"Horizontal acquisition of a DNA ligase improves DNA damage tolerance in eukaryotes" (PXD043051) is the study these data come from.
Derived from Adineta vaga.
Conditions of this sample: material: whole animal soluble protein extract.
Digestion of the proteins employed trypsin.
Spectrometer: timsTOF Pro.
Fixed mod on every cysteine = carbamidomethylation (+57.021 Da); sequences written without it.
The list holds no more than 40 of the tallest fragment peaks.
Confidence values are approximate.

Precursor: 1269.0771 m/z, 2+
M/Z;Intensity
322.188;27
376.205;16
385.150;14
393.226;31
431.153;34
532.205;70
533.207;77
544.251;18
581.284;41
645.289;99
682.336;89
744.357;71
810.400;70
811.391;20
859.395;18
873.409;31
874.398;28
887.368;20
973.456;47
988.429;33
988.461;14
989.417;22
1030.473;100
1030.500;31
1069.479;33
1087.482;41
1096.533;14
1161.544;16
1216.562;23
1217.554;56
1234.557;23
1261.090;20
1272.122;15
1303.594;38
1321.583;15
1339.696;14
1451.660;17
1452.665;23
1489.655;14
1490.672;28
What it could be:
#1 TDWEIVEDVFSWGYQTGMAFR	confident, 99%
Modifications: none; Formula: C117H161N27O35S; Theoretical neutral mass: 2536.1369 Da; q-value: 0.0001; Neutral mass: 2536.140 Da; Order not fixed by the main ion series: T1-E4, G17-M18, F20-R21
Annotation: 322.188 y2, 376.205 y3-NH3, 385.150 b3-H2O, 393.226 y3, 532.205 b4, 581.284 y5, 645.289 b5, 682.336 y6, 744.357 b6, 810.400 y7, 873.409 b7, 973.456 y8, 988.429 b8, 1030.473 y9, 1069.479 b9-H2O, 1087.482 b9, 1216.562 y10, 1234.557 b10, 1303.594 y11, 1321.583 b11, 1489.655 b12-H2O